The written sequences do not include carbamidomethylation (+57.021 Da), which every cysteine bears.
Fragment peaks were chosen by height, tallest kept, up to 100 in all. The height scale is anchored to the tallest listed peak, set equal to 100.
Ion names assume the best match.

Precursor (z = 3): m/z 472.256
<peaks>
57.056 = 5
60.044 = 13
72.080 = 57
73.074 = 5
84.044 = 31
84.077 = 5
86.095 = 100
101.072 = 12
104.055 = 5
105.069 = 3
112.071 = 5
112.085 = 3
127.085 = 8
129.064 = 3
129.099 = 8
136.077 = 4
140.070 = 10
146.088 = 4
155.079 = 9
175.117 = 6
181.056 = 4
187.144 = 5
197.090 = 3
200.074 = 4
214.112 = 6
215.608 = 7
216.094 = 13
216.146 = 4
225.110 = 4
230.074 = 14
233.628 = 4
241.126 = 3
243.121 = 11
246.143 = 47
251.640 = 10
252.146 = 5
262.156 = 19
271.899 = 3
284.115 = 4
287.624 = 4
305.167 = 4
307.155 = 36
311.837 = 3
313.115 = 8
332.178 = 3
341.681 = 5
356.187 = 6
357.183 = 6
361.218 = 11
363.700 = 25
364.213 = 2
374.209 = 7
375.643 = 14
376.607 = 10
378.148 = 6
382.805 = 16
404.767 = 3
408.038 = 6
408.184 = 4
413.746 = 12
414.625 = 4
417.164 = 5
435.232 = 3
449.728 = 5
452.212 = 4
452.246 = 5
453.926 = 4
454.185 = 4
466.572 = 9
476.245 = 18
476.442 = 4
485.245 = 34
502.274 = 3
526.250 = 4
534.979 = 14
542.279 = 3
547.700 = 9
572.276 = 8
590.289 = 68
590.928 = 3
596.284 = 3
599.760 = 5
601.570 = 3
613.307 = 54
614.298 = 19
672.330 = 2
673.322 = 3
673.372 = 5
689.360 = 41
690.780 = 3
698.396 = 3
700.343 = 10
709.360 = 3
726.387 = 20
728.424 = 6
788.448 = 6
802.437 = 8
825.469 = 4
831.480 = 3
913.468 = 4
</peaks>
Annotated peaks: 175.117 [y1]; 262.156 [y2]; 361.218 [y3]; 476.245 [y4]; 590.289 [y5]; 689.360 [y6]; 802.437 [y7]; 357.183 [b3]; 485.245 [b4]; 613.307 [b5]; 307.155 [b5^2]; 726.387 [b6]; 363.700 [b6^2]; 825.469 [b7]; 572.276 [y5-H2O]; 672.330 [y6-NH3]; 913.468 [y8-NH3]; 596.284 [b5-NH3]; 709.360 [b6-NH3]; 698.396 [a6]; 466.572 [parent-NH3^3]; 60.044 [imm. S]; 72.080 [imm. V]; 84.044 [imm. E-H2O]; 86.095 [imm. L/I]; 101.072 [imm. Q]; 112.085 [imm. R-NH3]
Sequence: RAEQQLVNDVSR
Posterior probability: 90%
Runners-up: -
Modified residues: none
Calculated monoisotopic mass: 1413.7324 Da
Matched intensity: 56%
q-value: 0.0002
Precursor neutral mass: 1413.746 Da

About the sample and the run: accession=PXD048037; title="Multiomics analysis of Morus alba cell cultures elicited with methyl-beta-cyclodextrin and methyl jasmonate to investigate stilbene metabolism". The analysed material came from Morus alba. Proteolysis: trypsin. Spectra from 6550 iFunnel Q-TOF LC/MS, fragmentation method CID.